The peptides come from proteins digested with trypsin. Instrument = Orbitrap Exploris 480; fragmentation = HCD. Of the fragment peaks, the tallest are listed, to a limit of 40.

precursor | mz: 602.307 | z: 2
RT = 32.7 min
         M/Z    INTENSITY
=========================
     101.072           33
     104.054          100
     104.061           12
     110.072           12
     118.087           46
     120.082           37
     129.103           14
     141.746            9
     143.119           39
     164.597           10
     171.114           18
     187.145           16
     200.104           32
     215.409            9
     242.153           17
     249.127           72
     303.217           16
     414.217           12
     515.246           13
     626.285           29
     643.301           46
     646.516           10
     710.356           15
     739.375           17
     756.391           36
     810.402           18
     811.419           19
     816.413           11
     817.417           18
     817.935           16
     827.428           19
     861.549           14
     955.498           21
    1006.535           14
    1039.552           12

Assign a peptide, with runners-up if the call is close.
LGAASNELAQMV - 0.99

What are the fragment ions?
101.072 imm Q | 104.054 imm M | 118.087 y1 | 143.119 a2 | 171.114 b2 | 200.104 internal AQ | 242.153 b3 | 249.127 y2 | 626.285 b7-NH3 | 643.301 b7 | 739.375 b8-NH3 | 756.391 b8 | 810.402 b9-NH3 | 827.428 b9 | 955.498 b10